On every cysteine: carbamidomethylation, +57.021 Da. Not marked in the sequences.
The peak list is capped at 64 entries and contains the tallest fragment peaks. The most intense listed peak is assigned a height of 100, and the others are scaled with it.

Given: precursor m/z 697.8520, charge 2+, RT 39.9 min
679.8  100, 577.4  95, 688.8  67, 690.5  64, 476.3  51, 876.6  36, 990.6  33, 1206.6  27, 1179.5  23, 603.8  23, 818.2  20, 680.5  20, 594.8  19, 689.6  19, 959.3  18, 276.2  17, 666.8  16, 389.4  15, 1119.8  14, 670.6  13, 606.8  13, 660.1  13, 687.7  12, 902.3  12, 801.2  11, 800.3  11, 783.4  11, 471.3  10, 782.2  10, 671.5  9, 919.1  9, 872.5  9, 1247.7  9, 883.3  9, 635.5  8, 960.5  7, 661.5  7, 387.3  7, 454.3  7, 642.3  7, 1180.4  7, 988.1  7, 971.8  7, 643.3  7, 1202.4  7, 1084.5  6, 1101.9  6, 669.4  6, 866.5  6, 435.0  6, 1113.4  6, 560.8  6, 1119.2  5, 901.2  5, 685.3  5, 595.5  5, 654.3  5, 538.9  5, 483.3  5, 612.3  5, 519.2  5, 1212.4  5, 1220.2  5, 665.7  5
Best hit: STSENWITSLTR
Assignment confidence: firm
Modified residues: none
Molecular formula: C59H95N17O22
Theoretical neutral mass: 1393.6838 Da
Bond coverage: 8 of 11
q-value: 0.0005
Precursor neutral mass: 1393.689 Da
Interpreted peaks:
679.8  100 = unassigned, 577.4  95 = y5, 688.8  67 = prec-H2O^2+, 690.5  64 = y6, 476.3  51 = y4, 876.6  36 = y7, 990.6  33 = y8, 1206.6  27 = y10, 1179.5  23 = unassigned, 603.8  23 = y10^2+, 818.2  20 = unassigned, 680.5  20 = unassigned, 594.8  19 = y10-H2O^2+, 689.6  19 = unassigned, 959.3  18 = unassigned, 276.2  17 = b3 or y2, 666.8  16 = unassigned, 389.4  15 = y3, 1119.8  14 = y9 or b10, 670.6  13 = unassigned, 606.8  13 = unassigned, 660.1  13 = unassigned, 687.7  12 = unassigned, 902.3  12 = b8-NH3, 801.2  11 = unassigned, 800.3  11 = b7-H2O, 783.4  11 = unassigned, 471.3  10 = unassigned, 782.2  10 = unassigned, 671.5  9 = unassigned, 919.1  9 = unassigned, 872.5  9 = unassigned, 1247.7  9 = unassigned, 883.3  9 = unassigned, 635.5  8 = unassigned, 960.5  7 = unassigned, 661.5  7 = unassigned, 387.3  7 = b4-H2O, 454.3  7 = unassigned, 642.3  7 = unassigned, 1180.4  7 = unassigned, 988.1  7 = unassigned, 971.8  7 = unassigned, 643.3  7 = unassigned, 1202.4  7 = unassigned, 1084.5  6 = unassigned, 1101.9  6 = unassigned, 669.4  6 = unassigned, 866.5  6 = unassigned, 435.0  6 = unassigned, 1113.4  6 = unassigned, 560.8  6 = unassigned, 1119.2  5 = unassigned, 901.2  5 = unassigned, 685.3  5 = unassigned, 595.5  5 = unassigned, 654.3  5 = y11^2+, 538.9  5 = unassigned, 483.3  5 = unassigned, 612.3  5 = unassigned, 519.2  5 = b5, 1212.4  5 = unassigned, 1220.2  5 = unassigned, 665.7  5 = unassigned

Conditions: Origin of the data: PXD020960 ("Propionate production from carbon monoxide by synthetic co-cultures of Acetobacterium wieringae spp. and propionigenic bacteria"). The study covers Acetobacterium wieringae and Anaerotignum neopropionicum DSM 3847. The sample: strain: Acetobacterium wieringae strain JM + Anaerotignum neopropionicum DSM 3847; material: cell pellet; treatment: carbon monoxide with 20 mM acetate; medium: basal medium with 1 mM formate, 0.1 g/L yeast extract, 20 mM acetate, CO/N2/CO2 (50:30:20) headspace; time: day 15; extract: SDS lysate, in-gel trypsin digest; fraction: gel slice 3. Digestion of the proteins employed trypsin. MS2 spectra: CID, acquired on LTQ Orbitrap. Low-resolution MS/MS; allow 0.5 m/z on fragment masses.